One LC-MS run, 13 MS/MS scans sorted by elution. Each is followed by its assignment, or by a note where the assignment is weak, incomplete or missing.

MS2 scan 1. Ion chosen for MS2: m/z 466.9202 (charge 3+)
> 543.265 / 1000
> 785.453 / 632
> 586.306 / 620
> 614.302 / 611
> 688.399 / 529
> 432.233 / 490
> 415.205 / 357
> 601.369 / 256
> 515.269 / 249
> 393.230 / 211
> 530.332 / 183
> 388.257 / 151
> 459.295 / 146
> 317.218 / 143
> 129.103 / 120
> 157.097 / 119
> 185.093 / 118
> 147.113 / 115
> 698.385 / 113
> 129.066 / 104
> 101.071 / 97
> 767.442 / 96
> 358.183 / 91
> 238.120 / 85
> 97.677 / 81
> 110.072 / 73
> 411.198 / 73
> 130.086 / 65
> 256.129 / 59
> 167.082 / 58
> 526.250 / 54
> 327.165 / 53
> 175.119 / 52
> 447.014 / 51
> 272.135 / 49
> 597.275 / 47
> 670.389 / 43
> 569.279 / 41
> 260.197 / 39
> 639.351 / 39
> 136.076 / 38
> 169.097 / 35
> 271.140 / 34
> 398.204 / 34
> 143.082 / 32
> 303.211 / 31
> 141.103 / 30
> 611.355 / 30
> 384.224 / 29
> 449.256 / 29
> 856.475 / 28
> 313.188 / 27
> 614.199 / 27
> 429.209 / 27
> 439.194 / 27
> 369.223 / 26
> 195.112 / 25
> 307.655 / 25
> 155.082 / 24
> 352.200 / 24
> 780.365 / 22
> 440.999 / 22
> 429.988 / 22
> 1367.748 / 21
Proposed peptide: RGSGGQAPSAAAAGLK
P(correct): 99%
Calculated mass: 1397.7375 Da | Protein match: Uncharacterized protein (LtaPh_2413500, A0A640KIU1) | Residues: 93-108 | Organism: Leishmania tarentolae | Order taken from the database: R1-G4
What each peak is: y1 147.113; y2 260.197; y3 317.218; y4 388.257; y5 459.295; y6 530.332; y7 601.369; y8 688.399; y9 785.453; y9 2+ 393.230; b4 358.183; b5 415.205; b6 543.265; b6 2+ 272.135; b7 614.302; b7 2+ 307.655; y1-H2O 129.103; y1-NH3 130.086; y8-H2O 670.389; y9-H2O 767.442; y9-H2O 2+ 384.224; b7-NH3 597.275; a6 515.269; a7 586.306; int. AG 129.066; int. AP-CO 141.103; int. AA 143.082; int. PS-CO 157.097; int. PS-H2O 167.082; int. AP 169.097; int. PS 185.093; int. APS-H2O 238.120; int. APS 256.129; int. AAAG 271.140; int. AAGL 313.188; int. APSA 327.165; int. PSAAA 398.204; immonium Q 101.071

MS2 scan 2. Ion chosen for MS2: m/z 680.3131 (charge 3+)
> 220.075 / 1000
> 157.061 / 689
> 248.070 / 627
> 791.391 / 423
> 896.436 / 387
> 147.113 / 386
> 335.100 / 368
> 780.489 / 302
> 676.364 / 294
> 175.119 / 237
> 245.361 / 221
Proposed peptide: C[+57.0215]SSTGWRGEGGLDEGTNKK
P(correct): 90%
Calculated mass: 2037.9174 Da | Protein match: Uncharacterized protein (LtaPh_3309100, A0A640KQB8) | Residues: 620-638 | Organism: Leishmania tarentolae | Order taken from the database: C1-S2, T4-L12, E14-K18
What each peak is: y1 147.113; y6 676.364; y7 791.391; y17 2+ 896.436; b2 248.070; b3 335.100; a2 220.075

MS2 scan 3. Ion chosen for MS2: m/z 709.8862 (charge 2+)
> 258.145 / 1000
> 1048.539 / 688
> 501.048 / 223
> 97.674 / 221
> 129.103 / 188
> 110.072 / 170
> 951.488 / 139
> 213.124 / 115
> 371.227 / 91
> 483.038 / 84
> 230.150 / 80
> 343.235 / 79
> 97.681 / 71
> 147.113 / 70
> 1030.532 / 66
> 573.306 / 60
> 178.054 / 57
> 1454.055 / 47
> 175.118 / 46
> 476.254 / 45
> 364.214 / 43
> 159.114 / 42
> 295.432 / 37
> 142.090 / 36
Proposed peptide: SGLLPPSYKQNSK
P(correct): 90%
Calculated mass: 1417.7565 Da | Protein match: Uncharacterized protein (LtaPh_2809900, A0A640KKK0) | Residues: 122-134 | Organism: Leishmania tarentolae | Order taken from the database: S1-L3, P6-K9, Q10-S12
What each peak is: y1 147.113; y4 476.254; y8 951.488; y9 1048.539; b3 258.145; b4 371.227; y1-H2O 129.103; y9-H2O 1030.532; a3 230.150; a4 343.235; int. PPSYK 573.306

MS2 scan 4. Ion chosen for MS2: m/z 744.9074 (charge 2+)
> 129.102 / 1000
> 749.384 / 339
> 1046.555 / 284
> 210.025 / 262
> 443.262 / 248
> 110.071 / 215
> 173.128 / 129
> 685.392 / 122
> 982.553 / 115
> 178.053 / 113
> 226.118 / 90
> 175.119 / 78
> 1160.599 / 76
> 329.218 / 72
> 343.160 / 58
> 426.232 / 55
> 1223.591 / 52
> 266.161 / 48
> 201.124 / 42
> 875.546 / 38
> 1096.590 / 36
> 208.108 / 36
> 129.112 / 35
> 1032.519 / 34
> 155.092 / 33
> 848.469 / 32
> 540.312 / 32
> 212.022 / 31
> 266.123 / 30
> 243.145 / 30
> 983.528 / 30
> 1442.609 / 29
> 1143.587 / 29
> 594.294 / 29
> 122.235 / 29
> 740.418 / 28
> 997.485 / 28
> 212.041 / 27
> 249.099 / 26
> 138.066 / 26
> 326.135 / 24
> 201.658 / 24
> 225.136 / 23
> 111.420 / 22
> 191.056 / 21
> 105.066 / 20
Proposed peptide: SIKNPTVPGLM[+15.9949]STK
P(correct): 90%
Calculated mass: 1487.8018 Da | Protein match: Mitochondrial ribosomal protein S18 (LtaPh_3623400, A0A640KWC9) | Residues: 282-295 | Organism: Leishmania tarentolae | Order taken from the database: S1-I2, T6-V7, P8-K14
What each peak is: y7 749.384; y10 1046.555; y11 1160.599; b2 201.124; b3 329.218; b4 443.262; b5 540.312; y1-H2O 129.102; y7-CH4SO 685.392; y10-CH4SO 982.553; y11-NH3 1143.587; b4-NH3 426.232; a2 173.128

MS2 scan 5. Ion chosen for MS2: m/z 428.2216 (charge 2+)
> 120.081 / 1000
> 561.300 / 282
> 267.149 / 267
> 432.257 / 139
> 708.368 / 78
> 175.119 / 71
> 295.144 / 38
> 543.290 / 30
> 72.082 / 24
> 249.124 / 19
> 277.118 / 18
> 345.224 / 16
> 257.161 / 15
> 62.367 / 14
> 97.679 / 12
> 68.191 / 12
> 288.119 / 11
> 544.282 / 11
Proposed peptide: FFESAVR
P(correct): 99%
Calculated mass: 854.4287 Da | Protein match: Uncharacterized protein (LtaPh_0302100, A0A640K950) | Residues: 344-350 | Organism: Leishmania tarentolae | Order taken from the database: A5-V6
What each peak is: y1 175.119; y3 345.224; y4 432.257; y5 561.300; y6 708.368; b2 295.144; y2-NH3 257.161; y5-H2O 543.290; a2 267.149; int. FE-CO 249.124; int. FE 277.118; int. ESA 288.119; immonium V 72.082; immonium F 120.081

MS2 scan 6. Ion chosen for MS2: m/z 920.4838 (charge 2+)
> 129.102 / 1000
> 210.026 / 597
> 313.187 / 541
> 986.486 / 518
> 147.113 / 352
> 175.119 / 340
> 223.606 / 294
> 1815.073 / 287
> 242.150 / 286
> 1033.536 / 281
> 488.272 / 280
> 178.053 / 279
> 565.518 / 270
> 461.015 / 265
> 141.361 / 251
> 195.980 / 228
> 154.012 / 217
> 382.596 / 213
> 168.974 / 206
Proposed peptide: QLALKYHPDVAEEAQK
P(correct): 90%
Calculated mass: 1838.9527 Da | Protein match: Dnaj-like protein (LtaPh_3011400, A0A640KMY6) | Residues: 92-107 | Organism: Leishmania tarentolae | Order taken from the database: Q1-L2, L4-H7, P8-Q15
What each peak is: y1 147.113; y9 986.486; b2 242.150; b3 313.187; y1-H2O 129.102

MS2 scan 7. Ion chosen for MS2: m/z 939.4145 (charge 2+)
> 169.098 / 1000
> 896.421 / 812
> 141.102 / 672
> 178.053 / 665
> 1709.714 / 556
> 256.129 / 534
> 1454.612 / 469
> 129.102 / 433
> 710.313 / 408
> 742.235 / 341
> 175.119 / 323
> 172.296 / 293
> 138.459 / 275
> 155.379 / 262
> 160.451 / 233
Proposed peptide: APSPAGDGDDVSVESSMTR
P(correct): 90%
Calculated mass: 1876.8109 Da | Protein match: Uncharacterized protein (LtaPh_2703100, A0A640KJD2) | Residues: 99-117 | Organism: Leishmania tarentolae | Order taken from the database: A1-P2, P4-A5, G6-V11, S12-V13, E14-T18
What each peak is: y1 175.119; y6 710.313; y8 896.421; y14 1454.612; y17 1709.714; b2 169.098; b3 256.129; a2 141.102

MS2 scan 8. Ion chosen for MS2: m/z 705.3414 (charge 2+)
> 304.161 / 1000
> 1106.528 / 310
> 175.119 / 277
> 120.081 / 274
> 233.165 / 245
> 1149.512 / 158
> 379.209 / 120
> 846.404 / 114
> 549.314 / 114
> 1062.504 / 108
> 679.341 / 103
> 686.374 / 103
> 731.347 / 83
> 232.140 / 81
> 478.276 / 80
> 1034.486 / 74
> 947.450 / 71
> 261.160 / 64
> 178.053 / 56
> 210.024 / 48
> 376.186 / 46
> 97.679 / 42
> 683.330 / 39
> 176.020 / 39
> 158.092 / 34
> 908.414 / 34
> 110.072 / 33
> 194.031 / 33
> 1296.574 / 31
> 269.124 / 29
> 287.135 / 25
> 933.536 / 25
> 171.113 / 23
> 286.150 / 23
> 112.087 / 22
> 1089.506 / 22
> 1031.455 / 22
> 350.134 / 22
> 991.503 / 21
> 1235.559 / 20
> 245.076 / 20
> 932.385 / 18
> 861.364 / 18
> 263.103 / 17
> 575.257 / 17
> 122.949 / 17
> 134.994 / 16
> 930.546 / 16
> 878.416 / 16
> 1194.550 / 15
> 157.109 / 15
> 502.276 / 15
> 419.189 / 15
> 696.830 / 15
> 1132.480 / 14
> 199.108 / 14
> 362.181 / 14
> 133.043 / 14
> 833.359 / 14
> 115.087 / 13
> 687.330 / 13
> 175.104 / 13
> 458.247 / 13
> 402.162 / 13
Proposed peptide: TPFRNDFLDER
P(correct): 95%
Calculated mass: 1408.6735 Da | Protein match: Uncharacterized protein (LtaPh_1612200, A0A640KCQ4) | Residues: 815-825 | Organism: Leishmania tarentolae | Order taken from the database: T1-P2, F3-R4, N5-D6
What each peak is: y1 175.119; y2 304.161; y3 419.189; y5 679.341; y7 908.414; b2 199.108; b4 502.276; b6 731.347; b7 878.416; b8 991.503; b9 1106.528; b10 1235.559; y1-H2O 157.109; y1-NH3 158.092; y2-H2O 286.150; y2-NH3 287.135; y3-NH3 402.162; y9-NH3 1194.550; b9-NH3 1089.506; a2 171.113; prec-NH3 2+ 696.830; int. DE 245.076; int. DF 263.103; immonium R-NH3 112.087; immonium F 120.081
Likely co-fragmented peptide: LFDSTC[+57.0215]HAVFGR (2+), giving y2 232.140; b2 261.160; b3 376.186; y3 379.209; y4 478.276; y5 549.314; y6 686.374; y7 846.404; y8 947.450; b9 1031.455; y9 1034.486; y10 1149.512; y11 1296.574

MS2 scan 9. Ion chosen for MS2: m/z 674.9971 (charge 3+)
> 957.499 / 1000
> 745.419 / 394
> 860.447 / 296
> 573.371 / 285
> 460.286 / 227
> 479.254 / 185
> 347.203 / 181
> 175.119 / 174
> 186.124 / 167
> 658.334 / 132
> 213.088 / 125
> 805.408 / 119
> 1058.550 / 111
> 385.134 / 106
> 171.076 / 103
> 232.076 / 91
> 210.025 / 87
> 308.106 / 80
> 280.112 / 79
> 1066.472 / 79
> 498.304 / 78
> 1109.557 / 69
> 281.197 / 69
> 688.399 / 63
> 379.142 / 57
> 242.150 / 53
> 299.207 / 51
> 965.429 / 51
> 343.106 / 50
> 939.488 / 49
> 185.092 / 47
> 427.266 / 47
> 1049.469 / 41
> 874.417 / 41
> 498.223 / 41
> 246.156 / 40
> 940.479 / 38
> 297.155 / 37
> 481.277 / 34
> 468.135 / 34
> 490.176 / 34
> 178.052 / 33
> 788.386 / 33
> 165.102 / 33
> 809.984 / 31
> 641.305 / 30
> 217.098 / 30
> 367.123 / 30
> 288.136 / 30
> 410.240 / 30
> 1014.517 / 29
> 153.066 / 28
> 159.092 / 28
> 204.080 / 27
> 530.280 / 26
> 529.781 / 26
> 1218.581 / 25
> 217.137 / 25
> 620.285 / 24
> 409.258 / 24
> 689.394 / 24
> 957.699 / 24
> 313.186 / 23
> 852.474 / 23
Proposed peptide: GKIQAC[+57.0215]FC[+57.0215]TPDGDLITAR
P(correct): 99%
Calculated mass: 2021.9663 Da | Protein match: Mitochondrial small ribosomal subunit Rsm22 (LtaPh_2403200, A0A640KIN5) | Residues: 833-850 | Organism: Leishmania tarentolae | Order taken from the database: G1-K2
What each peak is: y1 175.119; y2 246.156; y3 347.203; y4 460.286; y5 573.371; y6 688.399; y7 745.419; y8 860.447; y9 957.499; y9 2+ 479.254; y10 1058.550; y10 2+ 529.781; y11 1218.581; b2 186.124; b3 299.207; b4 427.266; b5 498.304; b6 658.334; b7 805.408; b8 965.429; b9 1066.472; y3-H2O 2+ 165.102; y9-H2O 939.488; y9-NH3 940.479; b3-H2O 281.197; b4-H2O 409.258; b4-NH3 410.240; b5-NH3 481.277; b6-NH3 641.305; int. PD-CO 185.092; int. AC[+57.0215]-CO 204.080; int. PD 213.088; int. AC[+57.0215] 232.076; int. IQ 242.150; int. C[+57.0215]F-CO 280.112; int. C[+57.0215]F 308.106; int. IQA 313.186; int. AC[+57.0215]F 379.142; int. PDGD 385.134; int. C[+57.0215]FC[+57.0215] 468.135; y10 2+ isotope 530.280

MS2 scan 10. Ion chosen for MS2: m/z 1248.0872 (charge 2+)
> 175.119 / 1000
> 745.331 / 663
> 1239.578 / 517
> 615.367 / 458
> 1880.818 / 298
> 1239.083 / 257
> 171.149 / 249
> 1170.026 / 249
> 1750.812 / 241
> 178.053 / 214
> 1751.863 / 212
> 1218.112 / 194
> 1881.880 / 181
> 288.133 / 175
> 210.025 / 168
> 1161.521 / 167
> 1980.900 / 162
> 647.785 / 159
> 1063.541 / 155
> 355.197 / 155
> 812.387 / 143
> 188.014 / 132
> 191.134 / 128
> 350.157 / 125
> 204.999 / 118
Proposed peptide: RAEC[+57.0215]IDSVTESMSVAEDAAAARR
P(correct): 60%
What each peak is: y1 175.119; y6 615.367; y22 2+ 1170.026; b6 745.331; b10 1161.521; b17 1880.818; prec-H2O 2+ 1239.083; prec-NH3 2+ 1239.578

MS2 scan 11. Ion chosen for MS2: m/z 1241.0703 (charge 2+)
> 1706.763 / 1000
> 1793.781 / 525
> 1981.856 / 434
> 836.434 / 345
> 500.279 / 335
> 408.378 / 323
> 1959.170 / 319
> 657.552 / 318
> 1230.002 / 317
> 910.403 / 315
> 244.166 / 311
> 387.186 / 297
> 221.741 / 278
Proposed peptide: SPTTLSTSPEMEEGQAYVEEAPK
P(correct): 60%
What each peak is: y2 244.166; y15 1706.763; y16 1793.781; y18 1981.856; b4 387.186; b5 500.279

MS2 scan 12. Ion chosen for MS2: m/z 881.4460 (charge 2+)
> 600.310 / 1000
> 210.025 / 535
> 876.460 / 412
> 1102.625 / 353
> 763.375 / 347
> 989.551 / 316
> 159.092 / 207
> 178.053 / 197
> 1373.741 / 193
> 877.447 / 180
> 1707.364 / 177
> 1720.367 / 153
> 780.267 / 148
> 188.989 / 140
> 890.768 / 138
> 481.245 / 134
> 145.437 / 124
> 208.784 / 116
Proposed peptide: MGAEGDVLLLYPPSSGR
P(correct): 90%
Calculated mass: 1760.8767 Da | Protein match: Dead-boc ATP-dependent (RNA) helicase (LtaPh_1102000, A0A640KBW7) | Residues: 590-606 | Organism: Leishmania tarentolae | Order taken from the database: M1-E4, G5-V7, P12-R17
What each peak is: y6 600.310; y7 763.375; y8 876.460; y9 989.551; y10 1102.625; y13 1373.741

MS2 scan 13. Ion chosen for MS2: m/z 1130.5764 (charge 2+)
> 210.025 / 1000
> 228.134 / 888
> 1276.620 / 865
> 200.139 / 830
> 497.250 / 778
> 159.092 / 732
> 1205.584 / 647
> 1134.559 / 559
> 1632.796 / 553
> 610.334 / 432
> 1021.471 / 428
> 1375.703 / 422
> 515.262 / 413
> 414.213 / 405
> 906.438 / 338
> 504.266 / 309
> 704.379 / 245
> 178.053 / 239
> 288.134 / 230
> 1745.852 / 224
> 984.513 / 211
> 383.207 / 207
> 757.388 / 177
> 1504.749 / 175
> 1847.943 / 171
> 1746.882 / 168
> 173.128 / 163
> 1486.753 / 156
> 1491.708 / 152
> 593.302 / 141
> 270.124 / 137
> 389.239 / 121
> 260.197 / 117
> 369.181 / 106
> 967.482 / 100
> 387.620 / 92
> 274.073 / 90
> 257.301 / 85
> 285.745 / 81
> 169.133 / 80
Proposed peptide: NIWTIEQVAALDSDTVDELK
P(correct): 99%
Calculated mass: 2259.1271 Da | Protein match: Uncharacterized protein (LtaPh_0100600, A0A640K7S3) | Residues: 94-113 | Organism: Leishmania tarentolae | Order taken from the database: N1-I2, S13-D14, T15-V16, L19-K20
What each peak is: y2 260.197; y3 389.239; y4 504.266; y6 704.379; y8 906.438; y9 1021.471; y10 1134.559; y11 1205.584; y12 1276.620; y13 1375.703; y15 1632.796; b2 228.134; b3 414.213; b4 515.262; b6 757.388; b8 984.513; b4-H2O 497.250; b5-H2O 610.334; b8-NH3 967.482; a2 200.139; int. WT-H2O 270.124; int. WT 288.134; immonium W 159.092

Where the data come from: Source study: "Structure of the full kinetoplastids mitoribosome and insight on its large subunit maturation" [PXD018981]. Organisms in this study: Leishmania tarentolae and Trypanosoma cruzi cruzi. Protein digestion was performed with trypsin. For these measurements the instrument was Q Exactive and fragmentation was done by HCD.